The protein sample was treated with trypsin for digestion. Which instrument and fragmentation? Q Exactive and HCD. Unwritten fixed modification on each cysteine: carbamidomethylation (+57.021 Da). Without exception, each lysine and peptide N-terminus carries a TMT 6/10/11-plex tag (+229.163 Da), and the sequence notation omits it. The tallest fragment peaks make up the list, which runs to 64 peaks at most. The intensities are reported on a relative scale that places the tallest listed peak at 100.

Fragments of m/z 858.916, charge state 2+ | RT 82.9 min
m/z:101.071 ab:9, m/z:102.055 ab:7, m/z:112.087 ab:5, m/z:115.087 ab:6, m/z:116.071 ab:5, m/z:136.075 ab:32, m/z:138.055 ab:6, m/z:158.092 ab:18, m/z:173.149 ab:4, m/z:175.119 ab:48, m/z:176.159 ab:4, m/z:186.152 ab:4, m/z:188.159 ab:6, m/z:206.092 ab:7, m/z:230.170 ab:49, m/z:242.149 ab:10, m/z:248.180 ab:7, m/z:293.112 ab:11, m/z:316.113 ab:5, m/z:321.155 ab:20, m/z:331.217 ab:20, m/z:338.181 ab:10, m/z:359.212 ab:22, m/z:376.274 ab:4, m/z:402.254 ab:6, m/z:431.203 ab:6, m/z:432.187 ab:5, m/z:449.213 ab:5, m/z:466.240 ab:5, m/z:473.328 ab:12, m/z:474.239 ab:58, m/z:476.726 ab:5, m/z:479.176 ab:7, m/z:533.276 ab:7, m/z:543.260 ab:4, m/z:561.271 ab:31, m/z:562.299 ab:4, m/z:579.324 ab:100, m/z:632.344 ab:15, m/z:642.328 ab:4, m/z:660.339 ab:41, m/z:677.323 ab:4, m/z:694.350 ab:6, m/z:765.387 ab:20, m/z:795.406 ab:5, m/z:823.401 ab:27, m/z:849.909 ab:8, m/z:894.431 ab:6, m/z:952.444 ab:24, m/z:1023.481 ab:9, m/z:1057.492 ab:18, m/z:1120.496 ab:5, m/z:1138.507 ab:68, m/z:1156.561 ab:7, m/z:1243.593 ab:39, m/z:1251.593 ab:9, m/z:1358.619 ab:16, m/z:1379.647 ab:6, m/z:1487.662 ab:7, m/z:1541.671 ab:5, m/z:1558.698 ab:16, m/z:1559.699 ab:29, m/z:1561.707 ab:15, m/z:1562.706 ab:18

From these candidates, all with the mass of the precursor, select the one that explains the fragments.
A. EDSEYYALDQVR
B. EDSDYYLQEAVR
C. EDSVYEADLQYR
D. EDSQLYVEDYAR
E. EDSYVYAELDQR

Candidate C. Matches among the b and y ions: 7 for A, 7 for B, 21 for C, 7 for D and 11 for E.

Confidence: 0.99
Ion assignments: 175.119: y1 +R | 338.181: y2 +Y | 466.240: y3 +Q | 579.324: y4 +L | 694.350: y5 +D | 765.387: y6 +A | 894.431: y7 +E | 1057.492: y8 +Y | 1156.561: y9 +V | 1243.593: y10 +S | 1358.619: y11 +D | 359.212: b1 +E | 474.239: b2 +D | 561.271: b3 +S | 660.339: b4 +V | 823.401: b5 +Y | 952.444: b6 +E | 1023.481: b7 +A | 1138.507: b8 +D | 1251.593: b9 +L | 1379.647: b10 +Q | 158.092: y1-NH3 | 321.155: y2-NH3 | 449.213: y3-NH3 | 562.299: y4-NH3 | 677.323: y5-NH3 | 543.260: b3-H2O | 642.328: b4-H2O | 1120.496: b8-H2O | 331.217: a1 | 533.276: a3 | 632.344: a4 | 795.406: a5 | 849.909: prec-H2O++ | 242.149: internal LQ | 293.112: internal YE | 316.113: internal EAD | 479.176: internal YEAD | 101.071: Imm-Q | 102.055: Imm-E | 112.087: Imm-R-NH3 | 136.075: Imm-Y | 230.170: whole tag